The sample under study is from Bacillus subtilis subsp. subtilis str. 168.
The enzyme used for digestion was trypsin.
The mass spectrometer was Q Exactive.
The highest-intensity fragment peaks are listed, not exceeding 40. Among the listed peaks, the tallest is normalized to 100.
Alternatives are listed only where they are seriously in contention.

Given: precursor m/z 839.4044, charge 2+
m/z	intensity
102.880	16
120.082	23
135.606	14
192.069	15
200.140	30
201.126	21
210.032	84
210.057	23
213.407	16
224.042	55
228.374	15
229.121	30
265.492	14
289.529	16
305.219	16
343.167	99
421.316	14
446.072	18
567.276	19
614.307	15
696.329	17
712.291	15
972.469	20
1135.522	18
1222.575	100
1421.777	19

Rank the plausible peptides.
IDNLSYYIEQEYK, 0.99

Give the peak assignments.
201.126 -> a2, 229.121 -> b2, 343.167 -> b3, 567.276 -> y4, 696.329 -> y5, 972.469 -> y7, 1135.522 -> y8, 1222.575 -> y9

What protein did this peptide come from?
Sensor histidine kinase WalK (walK, Q45614), residues 53 to 65.

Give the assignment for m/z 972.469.
The peak at m/z 972.469 belongs to y7, i.e. the last 7 residues (YIEQEYK), charge 1+.